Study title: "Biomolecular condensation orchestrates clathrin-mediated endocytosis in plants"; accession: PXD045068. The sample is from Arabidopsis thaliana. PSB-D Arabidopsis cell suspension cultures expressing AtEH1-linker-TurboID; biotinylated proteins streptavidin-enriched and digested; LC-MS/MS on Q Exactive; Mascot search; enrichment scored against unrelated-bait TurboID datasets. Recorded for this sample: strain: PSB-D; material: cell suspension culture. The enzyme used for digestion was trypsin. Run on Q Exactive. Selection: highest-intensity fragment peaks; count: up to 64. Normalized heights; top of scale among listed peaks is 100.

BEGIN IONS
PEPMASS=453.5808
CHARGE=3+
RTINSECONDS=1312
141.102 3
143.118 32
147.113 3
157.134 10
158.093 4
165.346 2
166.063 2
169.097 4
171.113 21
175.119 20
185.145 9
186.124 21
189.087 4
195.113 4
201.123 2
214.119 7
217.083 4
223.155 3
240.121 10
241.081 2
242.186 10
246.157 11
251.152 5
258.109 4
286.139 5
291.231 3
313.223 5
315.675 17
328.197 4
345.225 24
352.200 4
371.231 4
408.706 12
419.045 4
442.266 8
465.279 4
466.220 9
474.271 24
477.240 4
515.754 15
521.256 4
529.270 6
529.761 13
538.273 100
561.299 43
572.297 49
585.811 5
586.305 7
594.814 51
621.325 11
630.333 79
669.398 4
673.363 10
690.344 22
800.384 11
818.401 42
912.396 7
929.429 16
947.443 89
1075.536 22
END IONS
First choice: VAIKEQESEVAR
Estimated probability: 0.99
Mods: none; Share of listed intensity explained: 75%; Bond coverage: 11 of 11; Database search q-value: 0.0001; Stretches of unproven order: none
Assigned peaks: 175.119: y1, 246.157: y2, 345.225: y3, 474.271: y4, 561.299: y5, 690.344: y6, 818.401: y7, 947.443: y8, 1075.536: y9, 538.273: y9++, 594.814: y10++, 630.333: y11++, 171.113: b2, 669.398: b6, 158.093: y1-NH3, 328.197: y3-NH3, 800.384: y7-H2O, 929.429: y8-H2O, 529.270: y9-H2O++, 529.761: y9-NH3++, 585.811: y10-H2O++, 586.305: y10-NH3++, 621.325: y11-H2O++, 143.118: a2, 189.087: internal-ES-CO, 217.083: internal-ES, 242.186: internal-IK, 258.109: internal-EQ, 313.223: internal-AIK, 371.231: internal-IKE, 442.266: internal-AIKE